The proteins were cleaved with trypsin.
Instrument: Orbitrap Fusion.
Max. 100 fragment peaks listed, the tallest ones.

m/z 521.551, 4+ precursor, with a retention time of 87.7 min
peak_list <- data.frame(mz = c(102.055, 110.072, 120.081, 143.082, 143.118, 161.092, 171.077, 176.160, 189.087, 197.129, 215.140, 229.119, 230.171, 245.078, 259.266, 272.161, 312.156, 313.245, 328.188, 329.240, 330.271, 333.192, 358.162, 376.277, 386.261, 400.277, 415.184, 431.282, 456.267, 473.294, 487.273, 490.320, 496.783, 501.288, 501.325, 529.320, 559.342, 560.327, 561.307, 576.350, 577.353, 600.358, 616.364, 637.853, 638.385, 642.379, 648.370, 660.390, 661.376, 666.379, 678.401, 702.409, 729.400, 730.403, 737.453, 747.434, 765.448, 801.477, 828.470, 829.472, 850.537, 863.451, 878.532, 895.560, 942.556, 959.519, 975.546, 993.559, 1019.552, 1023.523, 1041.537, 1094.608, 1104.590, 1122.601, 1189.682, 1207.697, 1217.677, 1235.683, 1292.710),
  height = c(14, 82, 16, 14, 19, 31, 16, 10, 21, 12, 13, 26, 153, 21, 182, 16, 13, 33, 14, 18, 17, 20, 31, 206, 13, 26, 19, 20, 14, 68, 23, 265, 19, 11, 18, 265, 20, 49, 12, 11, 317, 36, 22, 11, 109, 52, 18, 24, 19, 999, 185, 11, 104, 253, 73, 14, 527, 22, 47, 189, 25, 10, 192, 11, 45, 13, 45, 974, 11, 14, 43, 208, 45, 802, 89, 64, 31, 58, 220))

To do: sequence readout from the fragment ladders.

The precursor at m/z 521.551 with charge 4+ has a neutral mass of 2082.175 Da.

y-ion ladder, read starting at the C-terminus, from H2O plus a proton (19.018):
y1 376.277: +357.259 = K(+229.16)
y2 490.320: +114.043 = N
y3 577.353: +87.033 = S
y4 678.401: +101.048 = T
From the last y ion to the whole peptide (MH+): 1404.78 = a gap of unknown composition

b series from the N-terminal end, starting value H+ (1.007):
b1 329.240: +328.233 = V with the terminal +229.16
b2 400.277: +71.037 = A
b3 529.320: +129.043 = E
b4 666.379: +137.059 = H
b5 765.448: +99.069 = V
b6 878.532: +113.084 = L/I
b7 993.559: +115.027 = D
b8 1122.601: +129.042 = E
b9 1235.683: +113.082 = L/I
b10 1292.710: +57.027 = G

From b 1292.710, y 678.401 and the neutral mass: 113.08 = L/I

The spectrum matches (+229.16)-VAEHVLDEIGITSNK(+229.16), whose calculated mass is 2082.173 Da. These steps cannot tell L from I.

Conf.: very strong, 99%
Peaks accounted for: 666.379 b4+, 993.559 b7+, 1122.601 b8+, 765.448 b5+, 577.353 y3+, 490.320 y2+, 529.320 b3+, 1292.710 b10+, 1094.608 a8+, 376.277 y1+, 878.532 b6+, 678.401 y4+, 230.171 whole tag, 638.385 a4+, 110.072 Imm-H, 737.453 a5+, 473.294 y2-NH3+, 1207.697 a9+, 1235.683 b9+, 560.327 y3-NH3+, 975.546 b7-H2O+, 1104.590 b8-H2O+, 358.162 int LDE, 161.092 int TS-CO, 1217.677 b9-H2O+, 229.119 int LD, 400.277 b2+, 850.537 a6+, 660.390 y4-H2O+, 245.078 int DE, 189.087 int TS, 559.342 y3-H2O+, 415.184 int DEIG, 661.376 y4-NH3+, 501.325 a3+, 648.370 b4-H2O+, 329.240 b1+, 171.077 int TS-H2O, 272.161 int GIT, 747.434 b5-H2O+, 102.055 Imm-E, 328.188 int VLD, 215.140 int IT, 197.129 int IT-H2O, 637.853 b10-H2O++